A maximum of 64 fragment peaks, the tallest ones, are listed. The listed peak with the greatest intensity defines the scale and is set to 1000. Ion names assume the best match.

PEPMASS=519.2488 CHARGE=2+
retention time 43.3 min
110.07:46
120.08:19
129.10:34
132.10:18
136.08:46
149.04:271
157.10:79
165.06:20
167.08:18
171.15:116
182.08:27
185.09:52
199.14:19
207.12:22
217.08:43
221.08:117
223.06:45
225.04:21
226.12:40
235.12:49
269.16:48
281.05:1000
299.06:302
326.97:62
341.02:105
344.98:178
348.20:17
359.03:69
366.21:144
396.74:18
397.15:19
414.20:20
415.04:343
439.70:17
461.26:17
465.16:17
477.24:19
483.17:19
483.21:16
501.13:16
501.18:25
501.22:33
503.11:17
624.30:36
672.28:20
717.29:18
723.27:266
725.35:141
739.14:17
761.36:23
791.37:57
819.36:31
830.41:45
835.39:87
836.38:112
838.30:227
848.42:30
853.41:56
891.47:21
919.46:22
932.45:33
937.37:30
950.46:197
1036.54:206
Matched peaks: 110.07 [imm(H)], 132.10 [y1], 157.10 [a2], 167.08 [b2-H2O], 185.09 [b2], 269.16 [y2], 348.20 [y3-H2O], 366.21 [y3], 414.20 [b4], 477.24 [y4-H2O], 624.30 [y5], 672.28 [b6], 725.35 [y6], 835.39 [y7-H2O], 836.38 [y7-NH3], 853.41 [y7], 932.45 [y8-H2O], 950.46 [y8]
Potential peptides:
* SPQTEEPHL 99%
PTMs: none; Monoisotopic mass: 1036.4825 Da; Mass error: +0.5 ppm; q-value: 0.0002; Protein match: Histone-lysine N-methyltransferase 2D (KMT2D, O14686); Protein positions: 807-815

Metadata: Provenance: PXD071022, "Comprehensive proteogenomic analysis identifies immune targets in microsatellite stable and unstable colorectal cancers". Source organism: Homo sapiens. Recorded for this sample: material: primary tumor tissue (rectum); clinical group: rectum adenocarcinoma; extract: HLA class I peptides (W6/32 immunoprecipitation). The peptides were not produced by a protease digestion step. What were the spectra measured on? Orbitrap Ascend.